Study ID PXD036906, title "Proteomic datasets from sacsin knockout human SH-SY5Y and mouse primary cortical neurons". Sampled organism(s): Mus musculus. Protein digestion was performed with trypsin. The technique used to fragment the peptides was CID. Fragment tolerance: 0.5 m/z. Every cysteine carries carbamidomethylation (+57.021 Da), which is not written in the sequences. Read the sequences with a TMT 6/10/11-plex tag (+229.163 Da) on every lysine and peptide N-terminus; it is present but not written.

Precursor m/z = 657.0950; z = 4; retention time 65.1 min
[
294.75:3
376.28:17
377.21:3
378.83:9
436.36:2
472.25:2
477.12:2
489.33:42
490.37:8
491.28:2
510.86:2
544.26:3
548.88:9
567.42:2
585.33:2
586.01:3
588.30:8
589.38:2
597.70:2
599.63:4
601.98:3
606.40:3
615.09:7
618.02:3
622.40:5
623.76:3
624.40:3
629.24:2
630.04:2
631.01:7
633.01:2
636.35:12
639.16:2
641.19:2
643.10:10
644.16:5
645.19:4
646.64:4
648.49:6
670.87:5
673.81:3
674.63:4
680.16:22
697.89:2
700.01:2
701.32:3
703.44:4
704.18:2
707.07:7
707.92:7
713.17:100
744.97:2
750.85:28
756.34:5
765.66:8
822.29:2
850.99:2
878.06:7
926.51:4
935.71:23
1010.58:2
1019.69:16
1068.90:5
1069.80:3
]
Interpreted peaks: 376.28 y(1); 489.33 y(2); 588.30 y(3); 378.83 y(5) 2+; 643.10 y(8) 2+; 707.92 y(9) 2+; 548.88 b(7) 2+; 670.87 b(9) 2+; 935.71 b(12) 2+; 1019.69 b(14) 2+; 1068.90 b(15) 2+; 377.21 y(1) iso1; 490.37 y(2) iso1; 589.38 y(3) iso1
Call: GFSWDNCDEGKDPAVIK (99%)
Observed mass: 2624.351 Da
Termini: one end was not made by the enzyme
Stretches of unproven order: G1-C7, G10-D12, P13-A14